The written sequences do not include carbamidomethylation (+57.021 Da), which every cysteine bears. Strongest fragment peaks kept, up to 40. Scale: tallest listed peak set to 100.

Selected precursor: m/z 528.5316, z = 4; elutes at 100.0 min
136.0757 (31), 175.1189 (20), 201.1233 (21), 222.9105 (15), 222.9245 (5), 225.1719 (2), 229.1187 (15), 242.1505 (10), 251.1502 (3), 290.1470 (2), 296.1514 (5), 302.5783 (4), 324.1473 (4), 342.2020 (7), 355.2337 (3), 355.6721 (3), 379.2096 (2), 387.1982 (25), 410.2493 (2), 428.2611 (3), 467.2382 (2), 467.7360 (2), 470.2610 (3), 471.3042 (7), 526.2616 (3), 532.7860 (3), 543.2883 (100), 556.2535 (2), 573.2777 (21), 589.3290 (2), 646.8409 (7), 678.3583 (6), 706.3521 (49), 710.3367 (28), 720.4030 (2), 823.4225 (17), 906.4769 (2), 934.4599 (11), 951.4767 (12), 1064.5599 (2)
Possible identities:
  RLGTDYIDLLQIHWPDR (confidence 0.99)
Modified residues: none; Precursor error: +0.6 ppm; Share of listed intensity explained: 92%; Cleavages seen: 13 of 16; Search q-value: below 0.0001; Protein: Protein ta (KK1_023418, A0A151T1Q3); Stretches of unproven order: R1-T4
Annotated peaks: 175.1189 [y1]; 290.1470 [y2]; 387.1982 [y3]; 573.2777 [y4]; 710.3367 [y5]; 355.6721 [y5^2+]; 823.4225 [y6]; 951.4767 [y7]; 1064.5599 [y8]; 532.7860 [y8^2+]; 589.3290 [y9^2+]; 646.8409 [y10^2+]; 428.2611 [b4]; 543.2883 [b5]; 706.3521 [b6]; 934.4599 [b8]; 467.7360 [b8^2+]; 556.2535 [y4-NH3]; 467.2382 [y7-H2O^2+]; 410.2493 [b4-H2O]; 526.2616 [b5-NH3]; 678.3583 [a6]; 201.1233 [ID-CO internal]; 229.1187 [ID internal]; 242.1505 [LQ internal]; 251.1502 [IH internal]; 296.1514 [HW-CO internal]; 324.1473 [HW internal]; 342.2020 [IDL internal]; 355.2337 [LLQ internal]; 379.2096 [QIH internal]; 470.2610 [DLLQ internal]; 136.0757 [imm(Y)]

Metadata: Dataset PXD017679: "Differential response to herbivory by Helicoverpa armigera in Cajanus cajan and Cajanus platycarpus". This one is from Cajanus cajan. Conditions of this sample: material: leaf. Cleaved with trypsin. Acquisition was done on Q Exactive HF.